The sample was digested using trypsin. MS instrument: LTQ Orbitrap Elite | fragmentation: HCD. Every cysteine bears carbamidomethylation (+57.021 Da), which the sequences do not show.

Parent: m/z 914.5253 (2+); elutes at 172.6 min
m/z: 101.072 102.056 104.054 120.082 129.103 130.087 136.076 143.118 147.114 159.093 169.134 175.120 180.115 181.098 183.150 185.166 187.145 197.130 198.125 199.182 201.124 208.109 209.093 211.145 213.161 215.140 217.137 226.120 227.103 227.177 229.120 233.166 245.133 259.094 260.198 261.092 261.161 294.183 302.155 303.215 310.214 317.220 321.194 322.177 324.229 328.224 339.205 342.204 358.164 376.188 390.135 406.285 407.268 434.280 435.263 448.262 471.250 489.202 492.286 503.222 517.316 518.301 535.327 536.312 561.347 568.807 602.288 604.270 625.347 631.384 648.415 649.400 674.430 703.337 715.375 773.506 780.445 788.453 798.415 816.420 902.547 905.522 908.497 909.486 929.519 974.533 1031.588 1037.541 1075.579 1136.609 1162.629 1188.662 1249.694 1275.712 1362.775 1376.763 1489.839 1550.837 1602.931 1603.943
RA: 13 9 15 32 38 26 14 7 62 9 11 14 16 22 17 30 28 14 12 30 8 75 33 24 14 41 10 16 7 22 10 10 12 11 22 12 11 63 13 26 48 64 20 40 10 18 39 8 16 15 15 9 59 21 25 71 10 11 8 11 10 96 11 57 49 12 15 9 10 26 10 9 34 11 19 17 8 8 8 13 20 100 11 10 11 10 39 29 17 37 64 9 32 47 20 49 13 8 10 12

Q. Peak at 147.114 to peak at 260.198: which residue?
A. The step is 113.084; leucine or isoleucine (L/I) has residue mass 113.084 and matches it.

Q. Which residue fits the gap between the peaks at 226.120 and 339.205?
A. Difference 113.085, in line with leucine or isoleucine (L/I) (residue mass 113.084).

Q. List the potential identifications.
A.
1. QPLLTLMEEVLLMGLK: 0.99

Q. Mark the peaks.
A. 101.072 = a1, 102.056 = Imm-E, 104.054 = Imm-M, 129.103 = y1-H2O, 130.087 = y1-NH3, 147.114 = y1, 183.150 = internal-PL-CO, 185.166 = internal-VL-CO, 187.145 = internal-LT-CO, 197.130 = internal-LT-H2O, 198.125 = a2, 199.182 = internal-LL-CO, 201.124 = internal-EV-CO, 208.109 = b2-H2O, 209.093 = b2-NH3, 211.145 = internal-PL, 213.161 = internal-VL, 215.140 = internal-LT, 217.137 = internal-LM-CO, 226.120 = b2, 227.177 = internal-LL, 229.120 = internal-EV, 245.133 = internal-LM, 259.094 = internal-EE, 260.198 = y2, 261.092 = internal-ME, 302.155 = internal-LMG, 310.214 = internal-LLT-H2O, 317.220 = y3, 321.194 = b3-H2O, 322.177 = b3-NH3, 324.229 = internal-PLL, 328.224 = internal-LLT, 339.205 = b3, 342.204 = internal-EVL, 358.164 = internal-EEV, 390.135 = internal-MEE, 434.280 = b4-H2O, 435.263 = b4-NH3, 448.262 = y4, 471.250 = internal-EEVL, 489.202 = internal-MEEV, 503.222 = internal-LMEE, 535.327 = b5-H2O, 536.312 = b5-NH3, 561.347 = y5, 648.415 = b6-H2O, 649.400 = b6-NH3, 674.430 = y6, 773.506 = y7, 780.445 = b7-NH3, 902.547 = y8, 905.522 = precursor-H2O^2, 908.497 = b8-H2O, 909.486 = b8-NH3, 1031.588 = y9, 1037.541 = b9-H2O, 1136.609 = b10-H2O, 1162.629 = y10, 1249.694 = b11-H2O, 1275.712 = y11, 1362.775 = b12-H2O, 1376.763 = y12, 1489.839 = y13, 1550.837 = b14-H2O, 1602.931 = y14, 1603.943 = y14+i

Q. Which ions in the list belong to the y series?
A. y1, y2, y3, y4, y5, y6, y7, y8, y9, y10, y11, y12, y13 and y14.